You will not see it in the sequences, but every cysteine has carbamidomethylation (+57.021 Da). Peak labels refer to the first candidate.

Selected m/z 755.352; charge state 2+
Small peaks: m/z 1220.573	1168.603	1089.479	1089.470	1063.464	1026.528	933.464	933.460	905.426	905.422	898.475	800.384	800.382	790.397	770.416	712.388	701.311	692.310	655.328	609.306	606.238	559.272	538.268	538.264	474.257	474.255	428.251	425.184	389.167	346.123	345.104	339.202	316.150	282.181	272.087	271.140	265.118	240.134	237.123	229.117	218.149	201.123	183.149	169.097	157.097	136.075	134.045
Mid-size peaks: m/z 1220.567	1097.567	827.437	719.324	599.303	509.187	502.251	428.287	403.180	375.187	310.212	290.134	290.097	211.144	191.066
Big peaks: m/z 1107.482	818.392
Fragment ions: 134.045 = y1, 136.075 = imm(Y), 157.097 = internal-VG, 183.149 = internal-PI-CO, 191.066 = y2, 201.123 = internal-DI-CO, 211.144 = internal-PI, 229.117 = internal-DI, 237.123 = a2, 265.118 = b2, 272.087 = internal-SSD-H2O, 290.097 = internal-SSD, 290.134 = y3, 310.212 = internal-PIV, 316.150 = internal-SDI, 346.123 = internal-TED, 389.167 = internal-VSSD, 403.180 = internal-SSDI, 509.187 = b4, 599.303 = internal-PIVSSD, 606.238 = b5, 692.310 = y7, 701.311 = b6-H2O, 719.324 = b6, 790.397 = a7, 800.382 = b7-H2O, 818.392 = b7, 905.426 = b8, 1089.470 = b10-H2O, 1107.482 = b10, 1220.567 = b11
Hits:
1. YTEDPIVSSDIVGD (prob. 0.99)
Modifications: none | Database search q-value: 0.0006

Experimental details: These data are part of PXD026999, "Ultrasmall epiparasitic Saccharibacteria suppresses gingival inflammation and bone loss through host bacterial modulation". The biological material was derived from Schaalia odontolytica. Recorded for this sample: material: cell wall; medium: brain heart infusion (BHI) broth; time: 24 h growth; extract: mutanolysin-released cell wall proteins. Digest: trypsin. Data acquired on Orbitrap Fusion.